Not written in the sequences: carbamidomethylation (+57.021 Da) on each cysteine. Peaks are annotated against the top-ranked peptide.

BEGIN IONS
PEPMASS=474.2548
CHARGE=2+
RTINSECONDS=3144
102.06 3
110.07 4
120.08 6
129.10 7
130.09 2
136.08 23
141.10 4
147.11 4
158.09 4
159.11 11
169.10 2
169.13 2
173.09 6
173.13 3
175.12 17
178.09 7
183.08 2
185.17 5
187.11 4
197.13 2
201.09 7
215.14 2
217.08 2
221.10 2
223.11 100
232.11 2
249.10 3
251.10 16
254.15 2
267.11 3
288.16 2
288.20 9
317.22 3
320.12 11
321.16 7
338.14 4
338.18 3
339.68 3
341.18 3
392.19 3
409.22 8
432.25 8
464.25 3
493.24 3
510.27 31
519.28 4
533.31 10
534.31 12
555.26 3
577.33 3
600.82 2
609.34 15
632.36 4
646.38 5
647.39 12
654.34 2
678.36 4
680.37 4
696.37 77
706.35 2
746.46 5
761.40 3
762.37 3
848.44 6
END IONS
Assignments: {"y1 +K": 147.11, "y3 +GL": 317.22, "y4 +N[+0.9840]": 432.25, "y5 +S": 519.28, "y6 +L": 632.36, "y7 +E": 761.40, "y8 +S": 848.44, "b2 +VS": 187.11, "y1-H2O": 129.10, "y1-NH3": 130.09, "b2-H2O": 169.10, "a2": 159.11, "a3": 288.16, "immonium E": 102.06}
Peptide call: VSELSN[+0.9840]GLK, 0.90
Monoisotopic mass: 946.4971 Da; Intensity explained: 12%; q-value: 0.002

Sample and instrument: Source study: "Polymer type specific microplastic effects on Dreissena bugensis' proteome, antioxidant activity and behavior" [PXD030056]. The biological material was derived from Dreissena rostriformis bugensis. Recorded for this sample: material: digestive gland. The peptides come from proteins digested with trypsin. Run on Q Exactive HF-X.